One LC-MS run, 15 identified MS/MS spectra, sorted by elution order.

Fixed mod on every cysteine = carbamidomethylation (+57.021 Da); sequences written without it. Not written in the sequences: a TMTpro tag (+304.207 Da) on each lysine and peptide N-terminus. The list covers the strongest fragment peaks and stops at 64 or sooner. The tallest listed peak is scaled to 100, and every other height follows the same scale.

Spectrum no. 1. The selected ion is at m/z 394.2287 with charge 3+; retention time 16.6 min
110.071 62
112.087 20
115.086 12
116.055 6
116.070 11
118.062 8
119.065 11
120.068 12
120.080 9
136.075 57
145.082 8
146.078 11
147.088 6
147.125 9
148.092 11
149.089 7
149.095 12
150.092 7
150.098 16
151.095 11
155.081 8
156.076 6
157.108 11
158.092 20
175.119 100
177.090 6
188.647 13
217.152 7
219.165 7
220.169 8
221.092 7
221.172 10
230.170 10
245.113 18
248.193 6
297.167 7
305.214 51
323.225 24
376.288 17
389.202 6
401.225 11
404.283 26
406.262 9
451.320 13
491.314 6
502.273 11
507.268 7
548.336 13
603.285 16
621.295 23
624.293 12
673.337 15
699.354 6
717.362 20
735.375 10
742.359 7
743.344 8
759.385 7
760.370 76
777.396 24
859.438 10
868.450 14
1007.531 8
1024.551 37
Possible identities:
  VSGNTSRR (95%)
Theoretical neutral mass: 1179.6645 Da
Cleavages seen: 4 of 7
Organism: Mus musculus
Assignments: immonium R-NH3 112.087, y1-H2O 157.108, y1-NH3 158.092, y1 175.119, whole tag 305.214, a1 376.288, y7^2 389.202, y3-NH3 401.225, b1 404.283, b2 491.314, y4-NH3 502.273, b3 548.336, y6-NH3 673.337, y7-H2O 759.385, y7-NH3 760.370, y7 777.396

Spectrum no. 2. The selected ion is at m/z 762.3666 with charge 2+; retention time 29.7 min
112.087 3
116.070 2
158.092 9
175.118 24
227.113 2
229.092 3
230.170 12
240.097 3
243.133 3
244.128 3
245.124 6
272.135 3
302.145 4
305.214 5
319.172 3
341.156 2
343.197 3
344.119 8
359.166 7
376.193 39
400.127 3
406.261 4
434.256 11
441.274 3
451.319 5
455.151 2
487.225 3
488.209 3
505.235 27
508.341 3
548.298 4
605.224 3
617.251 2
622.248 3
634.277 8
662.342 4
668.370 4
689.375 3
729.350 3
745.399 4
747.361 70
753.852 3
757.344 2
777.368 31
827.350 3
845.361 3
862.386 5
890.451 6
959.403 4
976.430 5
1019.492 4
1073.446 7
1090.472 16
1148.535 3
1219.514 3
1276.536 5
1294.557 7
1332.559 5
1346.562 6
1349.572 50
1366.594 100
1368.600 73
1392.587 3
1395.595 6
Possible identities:
  ENNDIEEGGSR (99%)
Theoretical neutral mass: 1522.7184 Da
Cleavages seen: 9 of 10
Organism: Mus musculus
Assignments: immonium R-NH3 112.087, y1-NH3 158.092, y1 175.118, int(NN) 229.092, int(IE) 243.133, y2-NH3 245.124, y3-NH3 302.145, whole tag 305.214, y3 319.172, int(NND) 344.119, y4-NH3 359.166, y4 376.193, a1 406.261, b1 434.256, y5-H2O 487.225, y5-NH3 488.209, y5 505.235, b2 548.298, y6-NH3 617.251, y6 634.277, b3 662.342, y7-H2O 729.350, y7 747.361, prec-NH3^2 753.852, b4 777.368, y8-NH3 845.361, y8 862.386, b5 890.451, y9-NH3 959.403, y9 976.430, b6 1019.492, y10-NH3 1073.446, y10 1090.472, b7 1148.535

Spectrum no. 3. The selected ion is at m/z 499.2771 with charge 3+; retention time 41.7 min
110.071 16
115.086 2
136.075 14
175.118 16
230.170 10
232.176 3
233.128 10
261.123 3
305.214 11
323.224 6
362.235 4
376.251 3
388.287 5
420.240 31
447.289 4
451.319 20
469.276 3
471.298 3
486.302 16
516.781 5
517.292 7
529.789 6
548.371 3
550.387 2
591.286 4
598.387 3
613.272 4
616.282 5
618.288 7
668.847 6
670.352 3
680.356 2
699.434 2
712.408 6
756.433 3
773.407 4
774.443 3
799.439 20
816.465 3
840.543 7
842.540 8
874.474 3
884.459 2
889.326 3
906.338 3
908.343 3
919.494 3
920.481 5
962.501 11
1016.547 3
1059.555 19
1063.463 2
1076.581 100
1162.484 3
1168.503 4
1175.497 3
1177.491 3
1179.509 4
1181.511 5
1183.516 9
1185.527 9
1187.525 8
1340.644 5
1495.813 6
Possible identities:
  DPYSSRPLTR (98%)
Theoretical neutral mass: 1494.8115 Da
Cleavages seen: 5 of 9
Organism: Mus musculus
Assignments: immonium Y 136.075, y1 175.118, int(PY-CO) 233.128, int(PY) 261.123, whole tag 305.214, b1 420.240, y4-NH3 469.276, y4 486.302, b2 517.292, y9-H2O^2 529.789, int(PYSSR) 591.286, b3 680.356, y6-NH3 712.408, y7-NH3 799.439, y7 816.465, y8-NH3 962.501, y9-NH3 1059.555, y9 1076.581, prec 1495.813

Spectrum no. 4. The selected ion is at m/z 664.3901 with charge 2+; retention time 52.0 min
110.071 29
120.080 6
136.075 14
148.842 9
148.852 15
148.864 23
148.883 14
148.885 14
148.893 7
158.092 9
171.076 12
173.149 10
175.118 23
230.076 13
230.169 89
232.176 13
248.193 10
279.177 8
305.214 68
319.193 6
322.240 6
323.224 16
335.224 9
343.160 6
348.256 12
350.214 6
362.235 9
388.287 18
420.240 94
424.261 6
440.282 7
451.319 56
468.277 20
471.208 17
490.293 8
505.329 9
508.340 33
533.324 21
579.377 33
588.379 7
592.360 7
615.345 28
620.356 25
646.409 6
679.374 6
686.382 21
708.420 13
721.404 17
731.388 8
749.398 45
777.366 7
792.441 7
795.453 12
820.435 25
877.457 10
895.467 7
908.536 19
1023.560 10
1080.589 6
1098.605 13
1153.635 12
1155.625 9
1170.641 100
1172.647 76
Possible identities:
  DLSEAGK (99%)
Theoretical neutral mass: 1326.7640 Da
Cleavages seen: 6 of 6
Organism: Mus musculus
Assignments: whole tag 305.214, b1 420.240, y1 451.319, a2 505.329, y2 508.340, b2 533.324, y3 579.377, a3 592.360, b3 620.356, y4 708.420, a4 721.404, b4-H2O 731.388, b4 749.398, a5 792.441, y5 795.453, b5 820.435, b6 877.457, y6 908.536

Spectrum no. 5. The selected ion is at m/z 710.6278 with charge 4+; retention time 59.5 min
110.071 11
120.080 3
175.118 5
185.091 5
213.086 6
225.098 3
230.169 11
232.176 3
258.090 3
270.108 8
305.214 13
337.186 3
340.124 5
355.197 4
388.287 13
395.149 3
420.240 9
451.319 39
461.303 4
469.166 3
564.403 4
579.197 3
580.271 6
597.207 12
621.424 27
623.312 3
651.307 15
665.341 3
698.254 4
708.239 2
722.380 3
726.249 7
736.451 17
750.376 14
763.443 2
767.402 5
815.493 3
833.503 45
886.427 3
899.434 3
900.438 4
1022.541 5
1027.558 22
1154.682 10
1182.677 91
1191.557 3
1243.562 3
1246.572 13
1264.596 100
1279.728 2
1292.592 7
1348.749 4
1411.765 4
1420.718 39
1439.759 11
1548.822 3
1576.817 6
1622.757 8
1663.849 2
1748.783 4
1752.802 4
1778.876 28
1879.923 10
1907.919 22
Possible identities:
  DCAVKPCHSDEVPDGIK (99%)
Theoretical neutral mass: 2838.4826 Da
Cleavages seen: 16 of 16
Organism: Mus musculus
Assignments: immonium H 110.071, int(PD-CO) 185.091, int(PD) 213.086, int(HS) 225.098, int(PC) 258.090, int(PDG) 270.108, whole tag 305.214, int(HSD) 340.124, int(PCH) 395.149, b1 420.240, y1 451.319, int(HSDE) 469.166, y2 564.403, b2 580.271, int(PCHSD) 597.207, y3 621.424, a3 623.312, b3 651.307, a4 722.380, int(PCHSDE) 726.249, y4 736.451, b4 750.376, int(CAVK) 763.443, y5-H2O 815.493, y5 833.503, a5 1154.682, b5 1182.677, b6 1279.728, a7 1411.765, b7 1439.759, a8 1548.822, b8 1576.817, b9 1663.849, b10 1778.876, a11 1879.923, b11 1907.919

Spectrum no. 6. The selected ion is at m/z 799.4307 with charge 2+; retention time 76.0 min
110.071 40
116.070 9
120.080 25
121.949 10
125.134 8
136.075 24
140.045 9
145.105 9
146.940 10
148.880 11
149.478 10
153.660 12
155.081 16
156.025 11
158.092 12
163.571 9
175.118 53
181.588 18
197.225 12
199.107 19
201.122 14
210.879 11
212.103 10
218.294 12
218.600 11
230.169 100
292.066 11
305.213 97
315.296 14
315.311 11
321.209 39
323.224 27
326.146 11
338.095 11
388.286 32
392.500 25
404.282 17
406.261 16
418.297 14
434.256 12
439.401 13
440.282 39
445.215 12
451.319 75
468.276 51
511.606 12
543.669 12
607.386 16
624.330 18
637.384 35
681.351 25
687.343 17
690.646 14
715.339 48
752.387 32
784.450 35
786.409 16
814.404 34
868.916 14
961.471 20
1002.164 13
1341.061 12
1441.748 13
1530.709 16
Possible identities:
  YSCVFGEK (95%)
Theoretical neutral mass: 1596.8467 Da
Cleavages seen: 5 of 7
Organism: Mus musculus
Assignments: immonium F 120.080, immonium Y 136.075, whole tag 305.213, a1 440.282, y1 451.319, b1 468.276, y3 637.384, a3 687.343, b3 715.339, y4 784.450, a4 786.409, b4 814.404, b5 961.471

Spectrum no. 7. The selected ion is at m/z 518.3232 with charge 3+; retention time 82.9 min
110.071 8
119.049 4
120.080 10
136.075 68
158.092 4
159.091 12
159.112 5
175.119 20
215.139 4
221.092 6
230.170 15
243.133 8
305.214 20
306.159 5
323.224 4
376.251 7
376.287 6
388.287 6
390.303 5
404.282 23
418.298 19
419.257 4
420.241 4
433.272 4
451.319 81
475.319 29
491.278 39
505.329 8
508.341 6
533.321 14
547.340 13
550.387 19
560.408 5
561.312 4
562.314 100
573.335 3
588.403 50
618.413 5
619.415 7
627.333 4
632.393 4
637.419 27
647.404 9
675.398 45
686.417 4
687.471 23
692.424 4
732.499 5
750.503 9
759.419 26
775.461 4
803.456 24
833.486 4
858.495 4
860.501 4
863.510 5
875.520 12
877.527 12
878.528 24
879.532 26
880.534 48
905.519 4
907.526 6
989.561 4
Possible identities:
  ADALQLSVK (99%)
Theoretical neutral mass: 1551.9481 Da
Cleavages seen: 8 of 8
Organism: Mus musculus
Assignments: whole tag 305.214, b1 376.251, y1 451.319, b2 491.278, y2 550.387, b3 562.314, y3 637.419, a4 647.404, b4 675.398, y4-H2O 732.499, y4 750.503, a5 775.461, b5 803.456

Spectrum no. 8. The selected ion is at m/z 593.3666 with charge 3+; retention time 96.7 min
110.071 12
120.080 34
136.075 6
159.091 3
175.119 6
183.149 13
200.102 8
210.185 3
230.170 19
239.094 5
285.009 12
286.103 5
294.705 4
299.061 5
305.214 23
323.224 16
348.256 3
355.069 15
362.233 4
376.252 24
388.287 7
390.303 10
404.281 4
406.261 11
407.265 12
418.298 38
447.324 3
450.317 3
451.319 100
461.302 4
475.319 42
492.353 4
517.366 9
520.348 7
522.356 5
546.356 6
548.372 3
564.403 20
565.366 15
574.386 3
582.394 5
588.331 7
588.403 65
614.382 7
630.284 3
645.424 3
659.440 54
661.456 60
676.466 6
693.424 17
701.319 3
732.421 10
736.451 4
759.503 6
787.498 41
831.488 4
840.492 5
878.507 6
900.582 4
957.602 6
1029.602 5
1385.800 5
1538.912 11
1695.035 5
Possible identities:
  AVLAQLGCPIK (99%)
Theoretical neutral mass: 1777.0781 Da
Cleavages seen: 10 of 10
Organism: Mus musculus
Assignments: int(AQ) 200.102, whole tag 305.214, a1 348.256, b1 376.252, a2 447.324, y1 451.319, b2 475.319, y2 564.403, b3 588.403, b4 659.440, y3 661.456, a5 759.503, b5 787.498, y5 878.507, b6 900.582, b7 957.602, y10-NH3 1385.800

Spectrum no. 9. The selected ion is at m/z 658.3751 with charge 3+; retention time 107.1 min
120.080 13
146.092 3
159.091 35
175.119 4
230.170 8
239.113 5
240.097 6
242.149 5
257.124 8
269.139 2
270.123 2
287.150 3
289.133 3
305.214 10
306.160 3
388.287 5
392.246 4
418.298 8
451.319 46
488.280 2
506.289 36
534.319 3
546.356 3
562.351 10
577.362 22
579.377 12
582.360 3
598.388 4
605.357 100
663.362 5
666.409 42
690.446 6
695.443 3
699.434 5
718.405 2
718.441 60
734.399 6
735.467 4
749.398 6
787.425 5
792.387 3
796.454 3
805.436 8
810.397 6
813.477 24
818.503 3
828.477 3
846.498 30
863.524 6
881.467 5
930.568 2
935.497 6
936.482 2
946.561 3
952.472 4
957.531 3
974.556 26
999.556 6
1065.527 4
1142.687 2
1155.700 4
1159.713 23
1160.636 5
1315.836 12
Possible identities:
  SNVIQQWFSQK (99%)
Theoretical neutral mass: 1972.1027 Da
Cleavages seen: 10 of 10
Organism: Mus musculus
Assignments: immonium F 120.080, immonium W 159.091, int(IQ) 242.149, int(QQ) 257.124, whole tag 305.214, b1 392.246, y1 451.319, b2-H2O 488.280, b2 506.289, y2-NH3 562.351, a3 577.362, y2 579.377, b3 605.357, y3 666.409, a4 690.446, b4 718.441, y4-NH3 796.454, y4 813.477, a5 818.503, b5 846.498, a6 946.561, b6-NH3 957.531, b6 974.556, y5 999.556, b7 1160.636

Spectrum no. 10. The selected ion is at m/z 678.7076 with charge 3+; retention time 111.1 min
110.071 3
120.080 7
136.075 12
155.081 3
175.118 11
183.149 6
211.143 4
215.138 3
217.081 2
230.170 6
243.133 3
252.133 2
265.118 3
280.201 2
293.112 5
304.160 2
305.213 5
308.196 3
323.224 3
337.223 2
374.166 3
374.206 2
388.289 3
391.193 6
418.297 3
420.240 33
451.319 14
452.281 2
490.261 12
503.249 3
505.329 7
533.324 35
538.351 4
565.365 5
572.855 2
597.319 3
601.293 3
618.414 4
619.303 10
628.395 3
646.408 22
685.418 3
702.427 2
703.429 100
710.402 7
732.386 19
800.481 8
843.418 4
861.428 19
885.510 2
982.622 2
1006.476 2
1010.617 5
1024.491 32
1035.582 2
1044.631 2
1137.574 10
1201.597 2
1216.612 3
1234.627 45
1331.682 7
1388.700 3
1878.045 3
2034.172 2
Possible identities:
  DILGPPLYELEVSER (99%)
Theoretical neutral mass: 2033.1006 Da
Cleavages seen: 14 of 14
Organism: Mus musculus
Assignments: immonium Y 136.075, int(GP) 155.081, y1 175.118, int(PL-CO) 183.149, int(PL) 211.143, int(EL-CO) 215.138, int(SE) 217.081, int(EL) 243.133, int(GPP) 252.133, int(YE-CO) 265.118, int(YE) 293.112, y2 304.160, whole tag 305.213, int(PPL) 308.196, y3-NH3 374.166, int(PLY) 374.206, y3 391.193, b1 420.240, y4 490.261, int(PLYE) 503.249, a2 505.329, b2 533.324, y5-H2O 601.293, a3 618.414, y5 619.303, b3-H2O 628.395, b3 646.408, b4-H2O 685.418, b4 703.429, y6 732.386, b5 800.481, y7-H2O 843.418, y7 861.428, a7 982.622, y8-H2O 1006.476, b7 1010.617, y8 1024.491, y9 1137.574, y10-H2O 1216.612, y10 1234.627, y11 1331.682, y12 1388.700

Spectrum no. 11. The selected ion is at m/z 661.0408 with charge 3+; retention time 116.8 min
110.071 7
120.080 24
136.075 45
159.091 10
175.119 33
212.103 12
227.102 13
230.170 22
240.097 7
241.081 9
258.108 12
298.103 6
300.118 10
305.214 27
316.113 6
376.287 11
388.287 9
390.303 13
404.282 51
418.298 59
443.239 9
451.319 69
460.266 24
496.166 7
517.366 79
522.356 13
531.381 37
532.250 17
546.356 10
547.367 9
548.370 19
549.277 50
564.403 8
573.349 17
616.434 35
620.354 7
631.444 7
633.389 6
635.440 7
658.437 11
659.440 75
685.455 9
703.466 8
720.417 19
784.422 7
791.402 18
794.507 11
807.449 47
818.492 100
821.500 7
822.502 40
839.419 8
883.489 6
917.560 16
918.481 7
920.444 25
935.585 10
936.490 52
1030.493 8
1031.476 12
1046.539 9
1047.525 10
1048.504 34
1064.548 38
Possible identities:
  VIVSDVQESFIWVR (99%)
Theoretical neutral mass: 1980.1005 Da
Cleavages seen: 12 of 13
Organism: Mus musculus
Assignments: immonium F 120.080, immonium W 159.091, y1 175.119, int(QE-H2O) 240.097, int(QE) 258.108, whole tag 305.214, a1 376.287, b1 404.282, y3-NH3 443.239, y3 460.266, b2 517.366, y4 573.349, b3 616.434, b4-H2O 685.455, b4 703.466, y5 720.417, y6 807.449, b5 818.492, b6 917.560, y7-H2O 918.481, y7 936.490, y8-H2O 1046.539, y8-NH3 1047.525, y8 1064.548

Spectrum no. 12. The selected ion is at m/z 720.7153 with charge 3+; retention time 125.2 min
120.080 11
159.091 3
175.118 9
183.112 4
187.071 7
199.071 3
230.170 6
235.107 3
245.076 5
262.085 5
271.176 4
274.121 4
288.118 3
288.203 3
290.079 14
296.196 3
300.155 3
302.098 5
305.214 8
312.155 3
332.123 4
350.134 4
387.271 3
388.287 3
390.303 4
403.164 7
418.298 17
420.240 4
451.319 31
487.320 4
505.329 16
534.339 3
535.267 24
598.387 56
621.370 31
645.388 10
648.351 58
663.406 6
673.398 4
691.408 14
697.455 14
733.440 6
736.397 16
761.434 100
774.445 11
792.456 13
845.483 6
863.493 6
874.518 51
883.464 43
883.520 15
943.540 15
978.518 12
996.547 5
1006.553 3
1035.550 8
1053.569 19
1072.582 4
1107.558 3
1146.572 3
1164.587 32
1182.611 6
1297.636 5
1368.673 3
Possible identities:
  LSWTADEGIFDSFVIR (99%)
Theoretical neutral mass: 2159.1224 Da
Cleavages seen: 15 of 15
Organism: Mus musculus
Assignments: immonium F 120.080, immonium W 159.091, y1 175.118, int(AD) 187.071, int(SF) 235.107, int(DE) 245.076, y2-NH3 271.176, int(TAD) 288.118, y2 288.203, int(EGI) 300.155, int(DEG) 302.098, whole tag 305.214, int(FDS-H2O) 332.123, int(FDS) 350.134, y3 387.271, a1 390.303, b1 418.298, b2-H2O 487.320, b2 505.329, y4 534.339, y5 621.370, b3-H2O 673.398, b3 691.408, y6 736.397, b4-H2O 774.445, b4 792.456, b5-H2O 845.483, b5 863.493, y7 883.464, b6 978.518, y8 996.547, y9 1053.569, b7 1107.558, b8-H2O 1146.572, b8 1164.587, y10 1182.611, y11 1297.636, y12 1368.673
Apparently also in the isolation window: DDIIICEIGEVFK (3+, m/z 720.40): y1 451.319, b2 535.267, y2 598.387, b3 648.351, y3 697.455, b4 761.434, b5 874.518, y5 883.520

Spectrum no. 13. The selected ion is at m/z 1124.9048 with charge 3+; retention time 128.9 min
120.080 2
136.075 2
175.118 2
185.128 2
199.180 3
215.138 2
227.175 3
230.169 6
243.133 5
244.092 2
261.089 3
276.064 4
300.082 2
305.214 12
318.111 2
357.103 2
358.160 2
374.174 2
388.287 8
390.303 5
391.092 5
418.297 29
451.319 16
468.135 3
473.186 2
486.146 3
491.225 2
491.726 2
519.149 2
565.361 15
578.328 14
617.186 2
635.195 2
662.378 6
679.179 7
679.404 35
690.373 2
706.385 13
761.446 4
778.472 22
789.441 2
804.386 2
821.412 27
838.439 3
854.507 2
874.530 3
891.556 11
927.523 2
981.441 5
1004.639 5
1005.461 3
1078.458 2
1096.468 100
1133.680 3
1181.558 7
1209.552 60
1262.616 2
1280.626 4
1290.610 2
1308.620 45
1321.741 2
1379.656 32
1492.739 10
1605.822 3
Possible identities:
  ICQDCDLVALLEDDSGMELLVNNK (99%)
Theoretical neutral mass: 3371.6908 Da
Cleavages seen: 19 of 23
Organism: Mus musculus
Assignments: int(AL) 185.128, int(LL-CO) 199.180, int(LE-CO) 215.138, int(LL) 227.175, int(LE) 243.133, int(QD) 244.092, int(ME) 261.089, int(DC) 276.064, whole tag 305.214, int(GME) 318.111, int(LED) 358.160, int(MEL) 374.174, a1 390.303, int(DCD) 391.092, b1 418.297, y1 451.319, int(LEDD) 473.186, int(QDCD) 519.149, y2 565.361, b2 578.328, y3-NH3 662.378, y3 679.404, b3 706.385, y4-NH3 761.446, y4 778.472, b4-NH3 804.386, b4 821.412, y5-NH3 874.530, y5 891.556, b5 981.441, y6 1004.639, b6-H2O 1078.458, b6 1096.468, y7 1133.680, a7 1181.558, b7 1209.552, a8 1280.626, b8-H2O 1290.610, b8 1308.620, y9 1321.741, b9 1379.656, b10 1492.739, b11 1605.822

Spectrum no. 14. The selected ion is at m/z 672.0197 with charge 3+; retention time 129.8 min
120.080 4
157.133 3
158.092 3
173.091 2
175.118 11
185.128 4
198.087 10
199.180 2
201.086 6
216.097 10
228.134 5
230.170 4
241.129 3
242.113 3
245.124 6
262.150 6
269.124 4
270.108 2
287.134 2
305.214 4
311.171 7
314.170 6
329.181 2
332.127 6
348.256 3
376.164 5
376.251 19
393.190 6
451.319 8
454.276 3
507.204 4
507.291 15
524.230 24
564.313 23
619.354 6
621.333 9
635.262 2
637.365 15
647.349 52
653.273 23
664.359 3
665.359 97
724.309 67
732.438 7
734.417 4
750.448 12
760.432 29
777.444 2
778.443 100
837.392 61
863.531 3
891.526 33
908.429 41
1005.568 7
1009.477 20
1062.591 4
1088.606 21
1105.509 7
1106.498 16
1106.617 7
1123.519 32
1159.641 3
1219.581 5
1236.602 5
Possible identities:
  AMGTLLNTAIAEMMSR (99%)
Theoretical neutral mass: 2013.0382 Da
Cleavages seen: 15 of 15
Organism: Mus musculus
Assignments: int(AI-CO) 157.133, y1-NH3 158.092, int(TA) 173.091, y1 175.118, int(AI) 185.128, int(NT-H2O) 198.087, int(AE) 201.086, int(NT) 216.097, int(LN) 228.134, y2-NH3 245.124, y2 262.150, int(NTA-H2O) 269.124, int(NTA) 287.134, whole tag 305.214, int(LNT-H2O) 311.171, int(IAE) 314.170, int(LNT) 329.181, int(AEM) 332.127, a1 348.256, y3-NH3 376.164, b1 376.251, y3 393.190, y4-NH3 507.204, b2 507.291, y4 524.230, b3 564.313, y5-H2O 635.262, a4 637.365, b4-H2O 647.349, y5 653.273, b4 665.359, y6 724.309, a5 750.448, b5-H2O 760.432, b5 778.443, y7 837.392, a6 863.531, b6 891.526, y8 908.429, b7 1005.568, y9 1009.477, b8-H2O 1088.606, y10-H2O 1105.509, y10-NH3 1106.498, b8 1106.617, y10 1123.519, b9-H2O 1159.641, y11-NH3 1219.581, y11 1236.602

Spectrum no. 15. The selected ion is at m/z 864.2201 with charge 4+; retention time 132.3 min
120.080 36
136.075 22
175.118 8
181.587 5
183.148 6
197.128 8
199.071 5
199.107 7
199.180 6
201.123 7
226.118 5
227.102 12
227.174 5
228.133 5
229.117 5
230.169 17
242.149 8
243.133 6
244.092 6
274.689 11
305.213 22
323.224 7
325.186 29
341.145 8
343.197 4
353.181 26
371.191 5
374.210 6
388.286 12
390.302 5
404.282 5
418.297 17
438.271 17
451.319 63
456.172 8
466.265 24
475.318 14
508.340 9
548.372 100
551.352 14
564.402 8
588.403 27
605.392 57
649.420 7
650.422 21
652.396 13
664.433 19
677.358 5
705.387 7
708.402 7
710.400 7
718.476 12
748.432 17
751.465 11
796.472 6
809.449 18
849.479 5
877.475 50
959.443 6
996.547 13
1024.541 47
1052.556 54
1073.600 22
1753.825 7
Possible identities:
  LGLCEFPENDQFSNLEALLIQIGPK (90%)
Theoretical neutral mass: 3452.8511 Da
Cleavages seen: 10 of 24
Organism: Mus musculus
Assignments: immonium F 120.080, int(PE-CO) 199.107, int(LL-CO) 199.180, int(PE) 227.102, int(LL) 227.174, int(NL) 228.133, int(IQ) 242.149, int(LE) 243.133, int(EN) 244.092, y2^2 274.689, whole tag 305.213, int(PEN) 341.145, a1 390.302, b1 418.297, y1 451.319, int(PEND) 456.172, b2 475.318, y2 548.372, b3 588.403, y3 605.392, y4 718.476, b4 748.432, a5 849.479, b5 877.475, a6 996.547, b6 1024.541

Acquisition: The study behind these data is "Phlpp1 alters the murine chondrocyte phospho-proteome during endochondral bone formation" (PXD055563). The analysed material came from Mus musculus. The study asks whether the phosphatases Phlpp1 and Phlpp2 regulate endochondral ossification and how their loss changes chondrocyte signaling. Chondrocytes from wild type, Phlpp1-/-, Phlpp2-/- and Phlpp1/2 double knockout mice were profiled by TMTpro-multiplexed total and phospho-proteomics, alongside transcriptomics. Experimental condition: material: chondrocytes; extract: total protein (unenriched); fraction: 11. enzyme=trypsin. The experiment used Orbitrap Fusion Lumos as its mass spectrometer.